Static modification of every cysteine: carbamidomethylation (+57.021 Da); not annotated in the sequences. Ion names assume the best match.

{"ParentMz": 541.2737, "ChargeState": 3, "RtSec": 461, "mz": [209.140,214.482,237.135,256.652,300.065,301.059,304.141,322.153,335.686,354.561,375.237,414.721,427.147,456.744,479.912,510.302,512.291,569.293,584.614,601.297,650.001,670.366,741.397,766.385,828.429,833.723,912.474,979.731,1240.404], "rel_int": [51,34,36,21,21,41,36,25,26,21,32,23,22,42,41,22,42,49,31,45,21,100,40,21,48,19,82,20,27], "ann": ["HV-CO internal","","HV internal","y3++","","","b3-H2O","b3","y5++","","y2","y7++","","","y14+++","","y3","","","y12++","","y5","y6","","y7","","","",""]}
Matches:
1. SPHVTGSGASAGTHK(lac)R (low, 40%)
Observed mass: 1620.799 Da

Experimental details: The sample derives from Homo sapiens. Recorded for this sample: strain: HepG2; material: cells; health: hepatoblastoma; genotype: SIRT1 knockout; extract: lysine lactylation peptide enrichment (pan anti-Kla). The proteins were cleaved with trypsin. The instrument in this experiment was Q Exactive HF; ions were fragmented by HCD.